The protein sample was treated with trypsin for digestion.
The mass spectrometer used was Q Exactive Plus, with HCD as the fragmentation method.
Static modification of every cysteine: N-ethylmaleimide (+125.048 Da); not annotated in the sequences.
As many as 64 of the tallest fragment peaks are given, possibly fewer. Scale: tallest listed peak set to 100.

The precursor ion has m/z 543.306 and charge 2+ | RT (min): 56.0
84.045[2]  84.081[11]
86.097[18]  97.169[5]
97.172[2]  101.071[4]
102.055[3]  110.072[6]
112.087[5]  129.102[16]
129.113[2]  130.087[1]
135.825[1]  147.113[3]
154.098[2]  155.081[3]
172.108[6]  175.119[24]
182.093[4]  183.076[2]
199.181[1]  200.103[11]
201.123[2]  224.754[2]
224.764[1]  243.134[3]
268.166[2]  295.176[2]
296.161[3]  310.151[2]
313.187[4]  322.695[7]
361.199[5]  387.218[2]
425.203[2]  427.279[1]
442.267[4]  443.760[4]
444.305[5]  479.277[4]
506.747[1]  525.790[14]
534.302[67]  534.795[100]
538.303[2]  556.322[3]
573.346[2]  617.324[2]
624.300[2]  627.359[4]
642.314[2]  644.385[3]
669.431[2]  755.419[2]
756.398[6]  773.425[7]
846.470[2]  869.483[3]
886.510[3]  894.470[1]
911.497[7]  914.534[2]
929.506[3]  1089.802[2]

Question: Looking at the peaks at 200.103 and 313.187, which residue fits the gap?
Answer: Peak-to-peak difference 113.084; matches leucine or isoleucine (L/I), residue mass 113.084.

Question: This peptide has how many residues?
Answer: Residue count: 9.

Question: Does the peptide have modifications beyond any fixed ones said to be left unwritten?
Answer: The answer is no.

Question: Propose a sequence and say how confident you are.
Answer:
- QAIEAEIRR, probability 99%

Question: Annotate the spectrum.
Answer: {"E-H2O immonium": 84.05, "L/I immonium": 86.10, "a1": 101.07, "E immonium": 102.06, "R-NH3 immonium": 112.09, "R immonium": 129.11, "a2": 172.11, "y1": 175.12, "b2-H2O": 182.09, "b2-NH3": 183.08, "b2": 200.10, "IE internal": 243.13, "b3-H2O": 295.18, "b3-NH3": 296.16, "b3": 313.19, "y5^2": 322.70, "y6^2": 387.22, "b4-NH3": 425.20, "y3-NH3": 427.28, "y7^2": 443.76, "y3": 444.31, "y8^2": 479.28, "prec-H2O^2": 534.30, "prec-NH3^2": 534.80, "y4-NH3": 556.32, "y4": 573.35, "b6-H2O": 624.30, "y5-NH3": 627.36, "b6": 642.31, "y5": 644.39, "y6-H2O": 755.42, "y6-NH3": 756.40, "y6": 773.43, "y7-NH3": 869.48, "y7": 886.51, "b8-NH3": 894.47, "b8": 911.50}
Probable co-eluting peptide: KSLSSNVGSTVKPPTK, 3+, precursor 543.98. Ions: y1 147.11, y4 442.27, b6 617.32, y6 669.43, y9 914.53